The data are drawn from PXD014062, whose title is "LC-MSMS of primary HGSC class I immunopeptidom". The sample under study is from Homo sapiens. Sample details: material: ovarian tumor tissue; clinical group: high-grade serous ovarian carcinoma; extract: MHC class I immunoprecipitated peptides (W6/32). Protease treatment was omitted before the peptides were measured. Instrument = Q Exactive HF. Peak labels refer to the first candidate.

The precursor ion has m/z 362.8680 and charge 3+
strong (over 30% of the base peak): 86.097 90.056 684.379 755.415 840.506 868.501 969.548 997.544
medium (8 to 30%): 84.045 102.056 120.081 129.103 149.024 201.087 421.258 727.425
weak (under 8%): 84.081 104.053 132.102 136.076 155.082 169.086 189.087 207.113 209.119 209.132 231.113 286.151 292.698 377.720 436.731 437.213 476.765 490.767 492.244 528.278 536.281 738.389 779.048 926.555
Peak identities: 90.056 is y_1+, 286.151 is b_2+, 528.278 is b_4+, 684.379 is b_5+, 755.415 is b_6+, 868.501 is b_7+, 997.544 is b_8+, 201.087 is y_2-H2O+, 738.389 is b_6-NH3+, 490.767 is b_8-NH3++, 727.425 is a_6+, 840.506 is a_7+, 969.548 is a_8+, 84.045 is E-H2O immonium, 86.097 is L/I immonium, 102.056 is E immonium
Best match: RELERALEA, probability 0.99
Modified residues: none
Elemental formula: C45H79N15O16
Calculated monoisotopic mass: 1085.5829 Da
From protein: Wilms tumor protein 1-interacting protein (WTIP, A6NIX2)
Neutral mass: 1085.582 Da
Order not shown by the fragments: R1-E2, L3-E4